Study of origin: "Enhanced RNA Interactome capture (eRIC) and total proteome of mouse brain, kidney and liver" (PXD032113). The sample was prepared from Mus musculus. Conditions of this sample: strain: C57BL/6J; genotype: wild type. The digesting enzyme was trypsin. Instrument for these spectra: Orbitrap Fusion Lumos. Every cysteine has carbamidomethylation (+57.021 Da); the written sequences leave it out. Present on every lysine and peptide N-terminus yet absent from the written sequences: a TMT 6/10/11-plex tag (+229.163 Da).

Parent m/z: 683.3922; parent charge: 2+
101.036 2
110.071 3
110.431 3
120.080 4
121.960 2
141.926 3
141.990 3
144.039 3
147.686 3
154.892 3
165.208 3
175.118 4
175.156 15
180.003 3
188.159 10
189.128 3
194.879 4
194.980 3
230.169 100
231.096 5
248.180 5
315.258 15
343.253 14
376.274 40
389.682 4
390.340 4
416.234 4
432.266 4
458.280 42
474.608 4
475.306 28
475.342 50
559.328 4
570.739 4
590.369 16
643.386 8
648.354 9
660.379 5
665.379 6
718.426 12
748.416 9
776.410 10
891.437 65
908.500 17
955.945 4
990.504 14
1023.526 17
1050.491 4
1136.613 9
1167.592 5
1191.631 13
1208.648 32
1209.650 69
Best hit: LDW(+3.99)QDVK 0.90
PTMs: oxidation to kynurenine on W3; Elemental formula: C56[13C]8H102N12[15N]2O18; Error: -0.5 ppm; Explained intensity: 59%; Backbone bonds with an ion: 6 of 6; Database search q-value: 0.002; Protein: Small ribosomal subunit protein uS5m (Mrps5, Q99N87); Position in protein: 408-414; Observed mass: 1364.770 Da; Stretches of unproven order: none
Fragment matches: whole tag at 230.169, b5 at 891.437, y2 at 475.342, b2 at 458.280, y1 at 376.274, y5 at 908.500, y6 at 1023.526, y3 at 590.369, a1 at 315.258, b1 at 343.253, b6 at 990.504, y4 at 718.426, b4 at 776.410, b3 at 648.354, a4 at 748.416